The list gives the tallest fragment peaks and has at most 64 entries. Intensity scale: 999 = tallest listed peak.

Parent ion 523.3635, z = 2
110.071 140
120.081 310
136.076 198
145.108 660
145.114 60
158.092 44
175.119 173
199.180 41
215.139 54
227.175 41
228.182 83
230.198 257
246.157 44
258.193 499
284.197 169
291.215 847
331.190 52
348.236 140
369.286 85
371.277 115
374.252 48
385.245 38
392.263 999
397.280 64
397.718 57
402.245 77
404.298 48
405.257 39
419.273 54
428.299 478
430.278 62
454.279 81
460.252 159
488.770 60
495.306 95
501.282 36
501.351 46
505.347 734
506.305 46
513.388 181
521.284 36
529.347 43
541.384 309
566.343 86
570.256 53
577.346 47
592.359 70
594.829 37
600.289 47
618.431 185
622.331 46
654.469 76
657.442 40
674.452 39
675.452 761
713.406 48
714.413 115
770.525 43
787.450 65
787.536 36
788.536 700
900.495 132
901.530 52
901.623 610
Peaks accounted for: 392.263 y2, 291.215 y1, 675.452 y5, 505.347 y3, 788.536 y6, 145.108 whole tag, 258.193 b1, 428.299 b3, 541.384 b4, 230.198 a1, 618.431 y4, 513.388 a4, 284.197 int LGL, 371.277 b2, 654.469 b5, 397.280 int LGLI, 215.139 int IT, 374.252 y2-H2O, 770.525 y6-H2O, 227.175 int LI, 199.180 int LI-CO, 657.442 y5-H2O, 385.245 int GLIT
Sequences that fit: {"[iTRAQ4plex]-LLGLITK[iTRAQ4plex]": "favoured, 70%", "[iTRAQ4plex]-LLGIITK[iTRAQ4plex]": "outside chance, 25%"}
The I/L forms fit the peaks equally well.

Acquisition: The sample was obtained from Mus musculus. Experimental condition: material: sperm; itraq mix: Cmtm4 knockout and wild type. Peptides were generated by digestion with trypsin. Instrument: Q Exactive.